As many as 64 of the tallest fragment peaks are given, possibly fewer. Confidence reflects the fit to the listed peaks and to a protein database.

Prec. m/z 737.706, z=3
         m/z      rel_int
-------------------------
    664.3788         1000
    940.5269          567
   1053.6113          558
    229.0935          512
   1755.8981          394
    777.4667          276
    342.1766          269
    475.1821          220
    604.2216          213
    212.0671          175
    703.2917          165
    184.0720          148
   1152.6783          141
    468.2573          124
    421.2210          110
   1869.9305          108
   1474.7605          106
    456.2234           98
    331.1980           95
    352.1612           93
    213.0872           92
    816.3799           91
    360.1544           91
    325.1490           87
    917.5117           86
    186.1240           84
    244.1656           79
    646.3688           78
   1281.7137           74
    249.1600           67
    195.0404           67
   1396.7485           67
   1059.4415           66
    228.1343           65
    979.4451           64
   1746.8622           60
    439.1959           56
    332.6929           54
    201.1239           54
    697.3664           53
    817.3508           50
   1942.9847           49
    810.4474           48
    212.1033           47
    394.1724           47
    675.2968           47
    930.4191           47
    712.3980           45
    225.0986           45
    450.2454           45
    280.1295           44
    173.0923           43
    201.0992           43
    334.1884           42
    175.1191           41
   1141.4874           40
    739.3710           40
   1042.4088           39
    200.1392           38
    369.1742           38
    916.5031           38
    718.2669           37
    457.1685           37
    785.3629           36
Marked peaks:
* 244.17 = y(2)
* 331.20 = y(3)
* 468.26 = y(4)
* 664.38 = y(6)
* 332.69 = y(6)++
* 777.47 = y(7)
* 940.53 = y(8)
* 1053.61 = y(9)
* 1152.68 = y(10)
* 1281.71 = y(11)
* 1396.75 = y(12)
* 1755.90 = y(15)
* 1869.93 = y(16)
* 229.09 = b(2)
* 342.18 = b(3)
* 456.22 = b(4)
* 1059.44 = b(9)
* 450.25 = y(4)-H2O
* 646.37 = y(6)-H2O
* 212.07 = b(2)-NH3
* 325.15 = b(3)-NH3
* 439.20 = b(4)-NH3
* 1042.41 = b(9)-NH3
* 1141.49 = b(10)-NH3
* 201.10 = a(2)
* 200.14 = int NL-CO
* 212.10 = int NP
* 213.09 = int PD
* 225.10 = int HS
* 228.13 = int NL
* 334.19 = int PVH
* 360.15 = int PDF
* 421.22 = int PVHS
* 475.18 = int PDFD
* 604.22 = int PDFDE
* 703.29 = int PDFDEV
Leading candidate: NNLNPDFDEVLYIPVHSPK (0.99)
Chemical formula: C101H151N25O31
Theoretical neutral mass: 2210.1008 Da
Intensity explained: 79%
Backbone bonds with an ion: 13 of 18
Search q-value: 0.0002
Species: Sordaria macrospora

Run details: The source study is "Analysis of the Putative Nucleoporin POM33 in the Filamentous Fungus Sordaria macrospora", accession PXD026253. The origin of the sample is Sordaria macrospora. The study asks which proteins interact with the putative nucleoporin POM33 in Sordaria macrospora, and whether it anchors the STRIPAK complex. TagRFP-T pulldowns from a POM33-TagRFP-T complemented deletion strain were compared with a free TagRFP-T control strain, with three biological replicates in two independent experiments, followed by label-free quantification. Recorded for this sample: material: mycelium; medium: biomalt maize medium (BMM), liquid; time: 3 days growth; extract: anti-TagRFP-T pulldown, in-gel tryptic digest. The digestion used trypsin. The mass spectrometer was Q Exactive HF. Peaks come from MaxQuant's processed lists, in which most multiply charged fragments are given as 1+.